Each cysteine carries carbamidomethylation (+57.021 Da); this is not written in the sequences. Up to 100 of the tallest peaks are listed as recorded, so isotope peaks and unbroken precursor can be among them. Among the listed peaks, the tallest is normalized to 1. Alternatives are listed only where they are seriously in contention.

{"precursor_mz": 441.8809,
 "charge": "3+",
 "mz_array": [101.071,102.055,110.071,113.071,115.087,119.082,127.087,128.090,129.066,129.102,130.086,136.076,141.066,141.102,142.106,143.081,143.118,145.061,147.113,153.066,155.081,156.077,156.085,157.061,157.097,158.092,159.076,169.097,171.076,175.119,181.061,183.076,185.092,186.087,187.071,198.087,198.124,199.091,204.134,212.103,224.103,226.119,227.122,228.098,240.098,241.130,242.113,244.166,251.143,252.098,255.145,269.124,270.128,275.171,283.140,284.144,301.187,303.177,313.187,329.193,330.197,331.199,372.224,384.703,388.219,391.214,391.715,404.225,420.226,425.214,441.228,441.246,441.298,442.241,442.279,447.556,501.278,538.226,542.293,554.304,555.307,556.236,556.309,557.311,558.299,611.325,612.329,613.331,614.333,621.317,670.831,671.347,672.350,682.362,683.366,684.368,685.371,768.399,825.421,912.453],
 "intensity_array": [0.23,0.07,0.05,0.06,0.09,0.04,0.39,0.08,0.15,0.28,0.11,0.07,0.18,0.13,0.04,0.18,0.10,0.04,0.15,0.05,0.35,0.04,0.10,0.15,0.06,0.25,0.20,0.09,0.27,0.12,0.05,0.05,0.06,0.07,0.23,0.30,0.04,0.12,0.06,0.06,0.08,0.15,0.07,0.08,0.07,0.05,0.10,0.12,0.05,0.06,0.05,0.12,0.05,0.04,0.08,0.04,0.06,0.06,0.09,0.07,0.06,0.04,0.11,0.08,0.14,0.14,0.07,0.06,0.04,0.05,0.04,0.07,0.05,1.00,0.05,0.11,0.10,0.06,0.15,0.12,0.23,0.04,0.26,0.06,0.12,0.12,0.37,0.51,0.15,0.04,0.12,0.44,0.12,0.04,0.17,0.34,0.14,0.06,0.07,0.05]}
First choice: GEAGPSGPP[Oxidation]GPTGAR (good, 90%)
Modified residues: oxidation on P9
Chemical formula: C54H86N18O21
Mass error: -0.5 ppm
Backbone bonds with an ion: 10 of 14
Measured neutral mass: 1322.621 Da
Residues the ladder does not order: G1-E2, A3-P5, G13-A14
Fragment annotation: y1 (175.119); y3 (303.177); y4 (404.225); y5 (501.278); y5++ (251.143); y6 (558.299); y7 (671.347); y8 (768.399); y8++ (384.703); y9 (825.421); y10 (912.453); b2 (187.071); b7 (556.236); y1-NH3 (158.092); b3-H2O (240.098); b7-H2O (538.226); a2 (159.076); imm. E (102.055); y7 M+1 (672.350)

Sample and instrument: Species in the dataset: Homo sapiens and Mus musculus. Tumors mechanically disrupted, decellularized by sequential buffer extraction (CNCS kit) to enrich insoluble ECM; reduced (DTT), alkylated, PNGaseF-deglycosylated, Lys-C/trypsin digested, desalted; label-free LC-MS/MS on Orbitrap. Peptides were produced with trypsin as the protease. The mass spectrometer used for acquisition was LTQ Orbitrap Velos.